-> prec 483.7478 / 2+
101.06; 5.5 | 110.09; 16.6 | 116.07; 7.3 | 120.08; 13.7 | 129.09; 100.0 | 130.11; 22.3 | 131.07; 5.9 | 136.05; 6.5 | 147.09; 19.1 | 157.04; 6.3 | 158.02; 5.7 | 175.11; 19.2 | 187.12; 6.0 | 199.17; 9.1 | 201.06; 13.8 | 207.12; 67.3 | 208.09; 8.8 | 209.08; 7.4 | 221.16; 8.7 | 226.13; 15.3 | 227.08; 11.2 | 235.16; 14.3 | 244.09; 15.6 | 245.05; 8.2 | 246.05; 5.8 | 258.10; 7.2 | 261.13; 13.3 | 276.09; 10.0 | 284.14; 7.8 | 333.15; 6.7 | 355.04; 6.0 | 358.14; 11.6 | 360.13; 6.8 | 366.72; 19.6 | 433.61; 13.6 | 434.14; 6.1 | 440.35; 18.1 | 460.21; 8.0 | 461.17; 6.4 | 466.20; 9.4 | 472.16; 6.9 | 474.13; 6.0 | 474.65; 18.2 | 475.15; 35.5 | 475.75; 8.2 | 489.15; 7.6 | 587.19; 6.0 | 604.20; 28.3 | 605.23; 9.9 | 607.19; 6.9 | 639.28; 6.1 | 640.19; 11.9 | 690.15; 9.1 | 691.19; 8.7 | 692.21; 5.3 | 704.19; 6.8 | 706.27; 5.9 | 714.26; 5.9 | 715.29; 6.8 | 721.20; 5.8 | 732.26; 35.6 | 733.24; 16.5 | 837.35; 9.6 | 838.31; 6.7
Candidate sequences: {"KDGGGLYEK": "highly likely"}
PTMs: none
Molecular formula: C42H67N11O15
Monoisotopic mass: 965.4818 Da
Mass error: -0.8 ppm
Matched intensity: 28%
Backbone bonds with an ion: 4 of 8
Neutral mass: 965.481 Da
Residues whose order the peaks leave open: K1-D2, G5-Y7
Peak labels:
101.06; 5.5 <a1> | 110.09; 16.6 <n/a> | 116.07; 7.3 <n/a> | 120.08; 13.7 <n/a> | 129.09; 100.0 <y1-H2O> | 130.11; 22.3 <n/a> | 131.07; 5.9 <n/a> | 136.05; 6.5 <imm(Y)> | 147.09; 19.1 <y1> | 157.04; 6.3 <n/a> | 158.02; 5.7 <n/a> | 175.11; 19.2 <n/a> | 187.12; 6.0 <n/a> | 199.17; 9.1 <n/a> | 201.06; 13.8 <n/a> | 207.12; 67.3 <n/a> | 208.09; 8.8 <n/a> | 209.08; 7.4 <n/a> | 221.16; 8.7 <n/a> | 226.13; 15.3 <b2-H2O> | 227.08; 11.2 <n/a> | 235.16; 14.3 <n/a> | 244.09; 15.6 <b2> | 245.05; 8.2 <n/a> | 246.05; 5.8 <n/a> | 258.10; 7.2 <y2-H2O> | 261.13; 13.3 <n/a> | 276.09; 10.0 <y2> | 284.14; 7.8 <b3-NH3> | 333.15; 6.7 <n/a> | 355.04; 6.0 <n/a> | 358.14; 11.6 <b4> | 360.13; 6.8 <n/a> | 366.72; 19.6 <n/a> | 433.61; 13.6 <n/a> | 434.14; 6.1 <n/a> | 440.35; 18.1 <n/a> | 460.21; 8.0 <n/a> | 461.17; 6.4 <n/a> | 466.20; 9.4 <n/a> | 472.16; 6.9 <n/a> | 474.13; 6.0 <n/a> | 474.65; 18.2 <n/a> | 475.15; 35.5 <precursor-H2O²⁺> | 475.75; 8.2 <n/a> | 489.15; 7.6 <n/a> | 587.19; 6.0 <n/a> | 604.20; 28.3 <n/a> | 605.23; 9.9 <n/a> | 607.19; 6.9 <n/a> | 639.28; 6.1 <n/a> | 640.19; 11.9 <n/a> | 690.15; 9.1 <n/a> | 691.19; 8.7 <n/a> | 692.21; 5.3 <n/a> | 704.19; 6.8 <n/a> | 706.27; 5.9 <y7-NH3> | 714.26; 5.9 <n/a> | 715.29; 6.8 <n/a> | 721.20; 5.8 <n/a> | 732.26; 35.6 <n/a> | 733.24; 16.5 <n/a> | 837.35; 9.6 <n/a> | 838.31; 6.7 <n/a>

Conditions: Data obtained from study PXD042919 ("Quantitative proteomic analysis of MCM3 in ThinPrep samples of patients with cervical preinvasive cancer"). The sample is from Homo sapiens. Recorded for this sample: material: cervical cytology cells (ThinPrep liquid-based sample); method: Orbitrap Fusion Lumos, DDA. Protease for the digest: trypsin. Low-resolution MS/MS; allow 0.5 m/z on fragment masses.